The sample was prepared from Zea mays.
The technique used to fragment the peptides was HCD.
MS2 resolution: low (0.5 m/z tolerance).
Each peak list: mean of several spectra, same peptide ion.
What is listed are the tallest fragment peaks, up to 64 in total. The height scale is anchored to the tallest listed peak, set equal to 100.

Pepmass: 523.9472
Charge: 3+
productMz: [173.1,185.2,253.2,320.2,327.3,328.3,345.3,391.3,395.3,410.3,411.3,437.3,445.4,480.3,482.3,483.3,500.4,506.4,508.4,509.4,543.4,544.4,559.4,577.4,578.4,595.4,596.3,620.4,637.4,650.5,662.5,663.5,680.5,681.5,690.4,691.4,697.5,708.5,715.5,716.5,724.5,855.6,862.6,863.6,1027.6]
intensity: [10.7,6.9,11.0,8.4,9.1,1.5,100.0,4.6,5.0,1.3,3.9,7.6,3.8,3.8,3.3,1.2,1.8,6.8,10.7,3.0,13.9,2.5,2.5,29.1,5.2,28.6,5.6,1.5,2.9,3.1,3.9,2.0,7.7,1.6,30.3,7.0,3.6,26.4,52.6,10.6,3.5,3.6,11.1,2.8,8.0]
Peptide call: LAHDASLFGDVVPTK (0.99)
Mods: none
Formula: C71H112N18O22
Bonds covered: 8 of 14
Peak labels:
| m/z | ion |
|---|---|
| 173.1 | y3^2 |
| 185.2 | b2 |
| 327.3 | y3-H2O |
| 345.3 | y3 |
| 437.3 | b4 |
| 508.4 | b5 |
| 509.4 | b5+i |
| 543.4 | y5 |
| 544.4 | y5+i |
| 577.4 | b6-H2O |
| 578.4 | b6-H2O+i |
| 595.4 | b6 |
| 596.3 | b6+i |
| 690.4 | b7-H2O |
| 691.4 | b7-H2O+i |
| 697.5 | y7-H2O |
| 708.5 | b7 |
| 715.5 | y7 |
| 716.5 | y7+i |
| 855.6 | b8 |
| 862.6 | y8 |
| 863.6 | y8+i |
| 1027.6 | b10 |